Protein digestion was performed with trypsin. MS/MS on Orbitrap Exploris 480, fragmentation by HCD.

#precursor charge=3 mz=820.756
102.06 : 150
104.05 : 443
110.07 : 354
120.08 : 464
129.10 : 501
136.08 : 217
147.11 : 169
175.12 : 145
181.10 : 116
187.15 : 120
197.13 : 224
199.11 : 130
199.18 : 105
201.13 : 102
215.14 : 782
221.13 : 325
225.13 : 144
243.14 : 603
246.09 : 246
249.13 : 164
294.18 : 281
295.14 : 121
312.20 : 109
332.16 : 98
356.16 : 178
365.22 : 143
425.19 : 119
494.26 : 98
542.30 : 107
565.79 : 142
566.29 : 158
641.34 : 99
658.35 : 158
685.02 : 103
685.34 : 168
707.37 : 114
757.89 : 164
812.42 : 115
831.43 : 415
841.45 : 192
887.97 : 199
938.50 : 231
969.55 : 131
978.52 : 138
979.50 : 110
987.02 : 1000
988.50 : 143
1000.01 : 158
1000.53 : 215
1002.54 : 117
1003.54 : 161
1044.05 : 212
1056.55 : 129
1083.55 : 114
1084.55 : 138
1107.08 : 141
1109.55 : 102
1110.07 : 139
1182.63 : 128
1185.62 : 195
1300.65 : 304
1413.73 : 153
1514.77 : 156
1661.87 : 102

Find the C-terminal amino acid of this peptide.
K = lysine.

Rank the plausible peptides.
  ELMNPTIFTIDSEKSLFEAFK - 99%

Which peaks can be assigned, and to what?
102.06 [a1]; 104.05 [Imm-M]; 120.08 [Imm-F]; 129.10 [y1-H2O]; 147.11 [y1]; 181.10 [int. PT-H2O]; 199.11 [int. PT]; 201.13 [int. SL]; 215.14 [a2]; 221.13 [int. FT-CO]; 225.13 [b2-H2O]; 243.14 [b2]; 246.09 [int. MN]; 249.13 [int. FT]; 294.18 [y2]; 312.20 [int. PTI]; 356.16 [b3-H2O]; 365.22 [y3]; 494.26 [y4]; 641.34 [y5]; 707.37 [y12 2+]; 757.89 [y13 2+]; 831.43 [y14 2+]; 841.45 [y7]; 887.97 [y15 2+]; 938.50 [y16 2+]; 969.55 [y8]; 987.02 [y17 2+]; 1044.05 [y18 2+]; 1185.62 [y10]; 1300.65 [y11]; 1413.73 [y12]; 1514.77 [y13]

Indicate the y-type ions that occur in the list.
y1, y2, y3, y4, y5, y7, y8, y10, y11, y12, y13, y14, y15, y16, y17 and y18.